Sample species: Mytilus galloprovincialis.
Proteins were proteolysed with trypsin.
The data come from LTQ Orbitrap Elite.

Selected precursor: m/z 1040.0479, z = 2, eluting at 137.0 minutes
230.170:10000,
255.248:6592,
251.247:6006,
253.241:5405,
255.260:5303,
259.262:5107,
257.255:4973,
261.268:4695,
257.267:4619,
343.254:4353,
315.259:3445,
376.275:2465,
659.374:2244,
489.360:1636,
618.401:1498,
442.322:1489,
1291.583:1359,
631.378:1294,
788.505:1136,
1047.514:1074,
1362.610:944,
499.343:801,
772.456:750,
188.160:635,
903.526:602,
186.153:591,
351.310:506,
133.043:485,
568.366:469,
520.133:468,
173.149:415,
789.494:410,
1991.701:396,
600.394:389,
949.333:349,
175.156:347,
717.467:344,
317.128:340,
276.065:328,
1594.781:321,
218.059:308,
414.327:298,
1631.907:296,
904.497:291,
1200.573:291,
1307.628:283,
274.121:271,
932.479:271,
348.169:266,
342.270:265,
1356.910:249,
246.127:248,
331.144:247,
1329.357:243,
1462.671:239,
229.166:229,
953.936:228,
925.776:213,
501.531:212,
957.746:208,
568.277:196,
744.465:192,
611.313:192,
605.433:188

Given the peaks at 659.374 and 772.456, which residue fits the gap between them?
The match is leucine or isoleucine (L/I): gap 113.082, residue mass 113.084.

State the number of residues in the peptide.
Peptide length = 14 residues.

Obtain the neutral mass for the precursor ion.
Neutral mass = 2 × (m/z − 1.00728) = 2078.081 Da.

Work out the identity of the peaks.
  376.28 y1
  489.36 y2
  618.40 y3
  717.47 y4
  788.51 y5
  903.53 y6
  1307.63 y9
  343.25 b1
  442.32 b2
  499.34 b3
  659.37 b4
  772.46 b5
  932.48 b6
  1047.51 b7
  1291.58 b9
  1362.61 b10
  600.39 y3-H2O
  315.26 a1
  414.33 a2
  631.38 a4
  744.47 a5
  904.50 a6
  317.13 int. VGC(cam)
  331.14 int. GC(cam)L
  520.13 int. C(cam)DED
  133.04 C(cam) immonium
  230.17 tag ion

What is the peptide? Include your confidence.
* (tmt)-IVGC(cam)LC(cam)DEDAVEIK(tmt) | near certain

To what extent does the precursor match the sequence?
Against the calculated m/z of 1040.0470, the error is +0.9 ppm.

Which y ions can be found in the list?
y1, y2, y3, y4, y5, y6 and y9.